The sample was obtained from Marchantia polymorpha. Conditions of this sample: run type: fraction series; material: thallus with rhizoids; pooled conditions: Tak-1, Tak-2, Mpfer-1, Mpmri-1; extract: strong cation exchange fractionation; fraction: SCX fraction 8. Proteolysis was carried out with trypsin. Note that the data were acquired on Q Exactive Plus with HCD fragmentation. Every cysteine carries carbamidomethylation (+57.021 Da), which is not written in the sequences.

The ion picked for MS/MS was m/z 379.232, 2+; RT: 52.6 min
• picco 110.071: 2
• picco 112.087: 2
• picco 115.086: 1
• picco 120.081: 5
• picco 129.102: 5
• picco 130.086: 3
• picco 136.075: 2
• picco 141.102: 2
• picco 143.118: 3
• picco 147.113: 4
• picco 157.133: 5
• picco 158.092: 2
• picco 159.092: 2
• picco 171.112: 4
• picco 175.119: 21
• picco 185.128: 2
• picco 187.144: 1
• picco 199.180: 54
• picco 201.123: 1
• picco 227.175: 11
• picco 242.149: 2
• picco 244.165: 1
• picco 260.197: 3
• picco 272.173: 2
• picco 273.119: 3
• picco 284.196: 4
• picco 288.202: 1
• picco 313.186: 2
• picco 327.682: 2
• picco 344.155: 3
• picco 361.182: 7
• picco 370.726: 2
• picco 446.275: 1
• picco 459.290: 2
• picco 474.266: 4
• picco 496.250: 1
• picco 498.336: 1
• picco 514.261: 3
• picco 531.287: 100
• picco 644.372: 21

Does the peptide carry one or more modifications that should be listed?
The answer is no.

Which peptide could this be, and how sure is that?
* LLGLADR 0.99

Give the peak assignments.
y1 at 175.119, y3 at 361.182, y4 at 474.266, y5 at 531.287, y6 at 644.372, b2 at 227.175, b3 at 284.196, y1-NH3 at 158.092, y2-NH3 at 273.119, y3-NH3 at 344.155, y5-NH3 at 514.261, a2 at 199.180, int LG-CO at 143.118, int LA-CO at 157.133, int LG at 171.112, int LA at 185.128, int GLA at 242.149, imm. R-NH3 at 112.087

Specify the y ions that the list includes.
y1, y3, y4, y5 and y6.